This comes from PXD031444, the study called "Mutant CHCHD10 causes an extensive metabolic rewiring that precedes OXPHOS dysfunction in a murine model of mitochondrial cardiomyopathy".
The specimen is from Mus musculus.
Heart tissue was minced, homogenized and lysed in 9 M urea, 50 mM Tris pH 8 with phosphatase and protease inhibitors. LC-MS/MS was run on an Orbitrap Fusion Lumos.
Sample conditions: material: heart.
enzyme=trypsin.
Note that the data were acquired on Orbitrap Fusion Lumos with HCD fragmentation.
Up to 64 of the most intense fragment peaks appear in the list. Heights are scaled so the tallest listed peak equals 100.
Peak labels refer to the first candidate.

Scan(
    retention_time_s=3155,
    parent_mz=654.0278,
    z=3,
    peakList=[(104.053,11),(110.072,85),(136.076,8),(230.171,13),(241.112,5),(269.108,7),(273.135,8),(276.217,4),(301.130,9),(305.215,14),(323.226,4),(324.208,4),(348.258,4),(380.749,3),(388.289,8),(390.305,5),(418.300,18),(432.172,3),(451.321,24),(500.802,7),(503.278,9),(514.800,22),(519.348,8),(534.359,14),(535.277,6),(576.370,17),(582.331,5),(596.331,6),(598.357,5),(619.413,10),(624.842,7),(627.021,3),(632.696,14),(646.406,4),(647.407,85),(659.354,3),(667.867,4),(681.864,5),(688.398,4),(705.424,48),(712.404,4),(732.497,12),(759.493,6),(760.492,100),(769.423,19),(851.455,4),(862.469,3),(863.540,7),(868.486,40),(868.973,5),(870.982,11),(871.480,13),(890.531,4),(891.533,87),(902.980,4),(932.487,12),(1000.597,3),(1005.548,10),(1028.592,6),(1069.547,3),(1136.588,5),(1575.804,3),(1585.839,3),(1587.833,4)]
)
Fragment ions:
m/z 451.32: y1
m/z 598.36: y2
m/z 712.40: y3
m/z 769.42: y4
m/z 932.49: y5
m/z 1069.55: y6
m/z 535.28: y6++
m/z 418.30: b1
m/z 519.35: b2
m/z 576.37: b3
m/z 647.41: b4
m/z 760.49: b5
m/z 891.53: b6
m/z 1028.59: b7
m/z 514.80: b7++
m/z 596.33: b8++
m/z 624.84: b9++
m/z 681.86: b10++
m/z 534.36: y2-CH4SO
m/z 705.42: y4-CH4SO
m/z 868.49: y5-CH4SO
m/z 1005.55: y6-CH4SO
m/z 503.28: y6-CH4SO++
m/z 1136.59: y7-CH4SO
m/z 390.31: a1
m/z 619.41: a4
m/z 732.50: a5
m/z 863.54: a6
m/z 1000.60: a7
m/z 632.70: precursor-CH4SO+++
m/z 241.11: internal-MH-CO
m/z 269.11: internal-MH
m/z 273.14: internal-HY-CO
m/z 301.13: internal-HY
m/z 432.17: internal-MHY
m/z 104.05: Imm-M
m/z 110.07: Imm-H
m/z 136.08: Imm-Y
m/z 305.22: tag ion
Suggested sequence: [+304.2071]-LTGAIMHYGNM[+15.9949]K[+304.2071]
Certainty: almost certain
Other contenders: nothing close
Mods: a TMTpro tag on the N-terminus, oxidation on M11 and a TMTpro tag on K12; Elemental formula: C74[13C]14H144N18[15N]4O23S2; Theoretical neutral mass: 1959.0567 Da; Precursor error: +2.5 ppm; Cleavages seen: 11 of 11; Protein's organism: Mus musculus; Neutral mass: 1959.062 Da